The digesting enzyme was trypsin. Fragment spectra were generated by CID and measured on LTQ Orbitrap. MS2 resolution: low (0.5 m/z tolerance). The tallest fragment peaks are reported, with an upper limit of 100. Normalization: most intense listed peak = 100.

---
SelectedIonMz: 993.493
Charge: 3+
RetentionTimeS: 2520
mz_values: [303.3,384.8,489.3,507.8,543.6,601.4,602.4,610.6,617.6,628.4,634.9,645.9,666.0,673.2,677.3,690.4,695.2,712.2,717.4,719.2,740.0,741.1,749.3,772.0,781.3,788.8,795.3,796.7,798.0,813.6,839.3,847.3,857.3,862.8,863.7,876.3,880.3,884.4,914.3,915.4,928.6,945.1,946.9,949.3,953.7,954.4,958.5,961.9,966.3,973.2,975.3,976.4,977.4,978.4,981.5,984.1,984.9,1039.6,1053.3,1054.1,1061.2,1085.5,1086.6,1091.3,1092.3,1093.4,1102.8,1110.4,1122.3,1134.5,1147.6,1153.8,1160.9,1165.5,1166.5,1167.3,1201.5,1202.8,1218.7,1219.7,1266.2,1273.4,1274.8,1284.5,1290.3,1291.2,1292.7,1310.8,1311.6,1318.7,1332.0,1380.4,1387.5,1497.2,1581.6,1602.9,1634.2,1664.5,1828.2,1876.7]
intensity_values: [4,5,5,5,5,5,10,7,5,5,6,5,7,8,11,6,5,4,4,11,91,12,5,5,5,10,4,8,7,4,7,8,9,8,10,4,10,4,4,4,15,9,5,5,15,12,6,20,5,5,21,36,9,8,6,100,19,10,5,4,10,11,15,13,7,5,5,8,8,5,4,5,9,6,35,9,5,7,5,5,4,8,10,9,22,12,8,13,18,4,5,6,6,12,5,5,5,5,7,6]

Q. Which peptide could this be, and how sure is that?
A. NSGVDTVVEGIGDHGC[+57.0215]EYMTGGTVLIIGK
Certainty: 90%
Other possibilities: n/a

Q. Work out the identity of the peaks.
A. 673.2 [b7], 719.2 [b15++], 857.3 [y9], 863.7 [b17++], 884.4 [b9-NH3], 954.4 [y18++], 1039.6 [y20++], 1061.2 [b20++], 1153.8 [y22++], 1218.7 [b24++], 1311.6 [y25++]

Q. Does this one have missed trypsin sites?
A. Missed cleavages: none.